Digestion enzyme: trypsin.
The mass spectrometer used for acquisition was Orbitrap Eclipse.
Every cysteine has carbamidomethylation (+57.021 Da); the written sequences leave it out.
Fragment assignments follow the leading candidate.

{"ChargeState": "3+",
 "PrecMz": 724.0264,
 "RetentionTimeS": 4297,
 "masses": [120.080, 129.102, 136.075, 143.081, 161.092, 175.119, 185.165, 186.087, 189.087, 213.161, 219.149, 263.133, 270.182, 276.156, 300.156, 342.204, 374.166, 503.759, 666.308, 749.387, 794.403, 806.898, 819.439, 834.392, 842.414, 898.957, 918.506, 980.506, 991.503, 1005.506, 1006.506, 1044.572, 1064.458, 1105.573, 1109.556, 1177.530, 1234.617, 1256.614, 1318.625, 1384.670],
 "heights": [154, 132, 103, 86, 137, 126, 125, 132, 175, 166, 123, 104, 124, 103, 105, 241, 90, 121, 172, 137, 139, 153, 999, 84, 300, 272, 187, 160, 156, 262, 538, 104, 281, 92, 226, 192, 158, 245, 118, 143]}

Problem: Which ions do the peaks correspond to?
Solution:
276.156  y2 +EK
666.308  y5 +FNE
794.403  y6 +K
980.506  y8 +SV
1109.556  y9 +E
1256.614  y10 +F
1384.670  y11 +Q
749.387  y12++ +I
806.898  y13++ +D
842.414  y14++ +A
898.957  y15++ +I
991.503  y17++ +GQ
189.087  b2 +ST
374.166  b4 +GQ
129.102  y1-H2O
161.092  a2
300.156  internal IAD
120.080  imm(F)

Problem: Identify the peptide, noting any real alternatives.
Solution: STGQIADIQFESVKFNEEK - 99%